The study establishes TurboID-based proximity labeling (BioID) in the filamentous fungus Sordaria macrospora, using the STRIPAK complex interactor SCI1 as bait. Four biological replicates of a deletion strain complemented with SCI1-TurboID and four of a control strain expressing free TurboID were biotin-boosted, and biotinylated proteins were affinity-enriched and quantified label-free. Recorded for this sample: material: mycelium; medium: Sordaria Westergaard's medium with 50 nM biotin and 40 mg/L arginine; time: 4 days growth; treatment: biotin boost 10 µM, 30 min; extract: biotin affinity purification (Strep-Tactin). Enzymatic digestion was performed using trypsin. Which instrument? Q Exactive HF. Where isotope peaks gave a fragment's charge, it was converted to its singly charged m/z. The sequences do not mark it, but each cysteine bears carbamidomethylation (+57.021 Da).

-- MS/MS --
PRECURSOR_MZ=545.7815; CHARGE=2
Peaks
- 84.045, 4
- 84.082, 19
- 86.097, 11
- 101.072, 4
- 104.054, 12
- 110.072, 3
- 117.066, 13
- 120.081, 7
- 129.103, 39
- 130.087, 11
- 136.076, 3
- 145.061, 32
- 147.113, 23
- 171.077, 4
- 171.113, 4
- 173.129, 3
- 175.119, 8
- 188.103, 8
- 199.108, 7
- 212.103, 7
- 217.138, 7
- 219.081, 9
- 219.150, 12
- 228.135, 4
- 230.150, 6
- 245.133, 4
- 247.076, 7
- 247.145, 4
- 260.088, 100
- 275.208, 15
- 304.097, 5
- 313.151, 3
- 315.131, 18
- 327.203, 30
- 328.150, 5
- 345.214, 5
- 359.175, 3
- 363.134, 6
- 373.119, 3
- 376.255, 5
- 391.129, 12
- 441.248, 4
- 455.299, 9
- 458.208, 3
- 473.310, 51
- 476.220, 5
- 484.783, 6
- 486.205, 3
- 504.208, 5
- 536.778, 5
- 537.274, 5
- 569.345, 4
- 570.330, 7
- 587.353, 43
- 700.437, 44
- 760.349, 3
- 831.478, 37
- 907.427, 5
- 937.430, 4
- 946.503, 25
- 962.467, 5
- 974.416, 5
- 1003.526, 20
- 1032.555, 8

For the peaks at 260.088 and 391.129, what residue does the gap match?
The interval measures 131.041 and matches methionine (M), residue mass 131.040.

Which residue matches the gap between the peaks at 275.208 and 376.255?
It works out to 101.047, which fits threonine (T) (residue mass 101.048).

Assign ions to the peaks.
147.113 [y1+ +K]; 275.208 [y2+ +K]; 376.255 [y3+ +T]; 473.310 [y4+ +P]; 587.353 [y5+ +N]; 700.437 [y6+ +L]; 831.478 [y7+ +M]; 946.503 [y8+ +D]; 1003.526 [y9+ +G]; 145.061 [b2+ +SG]; 260.088 [b3+ +D]; 391.129 [b4+ +M]; 504.208 [b5+ +L]; 129.103 [y1-H2O+]; 130.087 [y1-NH3+]; 455.299 [y4-H2O+]; 569.345 [y5-H2O+]; 570.330 [y5-NH3+]; 373.119 [b4-H2O+]; 486.205 [b5-H2O+]; 117.066 [a2+]; 363.134 [a4+]; 476.220 [a5+]; 536.778 [parent-H2O++]; 537.274 [parent-NH3++]; 171.113 [int. PT-CO]; 199.108 [int. PT]; 212.103 [int. NP]; 217.138 [int. ML-CO]; 219.081 [int. DM-CO]; 228.135 [int. LN]; 230.150 [int. TK]; 245.133 [int. ML]; 247.076 [int. DM]; 304.097 [int. GDM]; 313.151 [int. NPT]; 327.203 [int. PTK]; 359.175 [int. MLN]; 441.248 [int. NPTK]; 84.082 [imm. K-NH3]; 86.097 [imm. L/I]; 104.054 [imm. M]

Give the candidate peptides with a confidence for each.
SGDMLNPTKK
How sure: secure, 99%

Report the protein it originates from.
Pyruvate carboxylase (SMACR_05967, A0A8S8ZUM7), residues 680 to 689.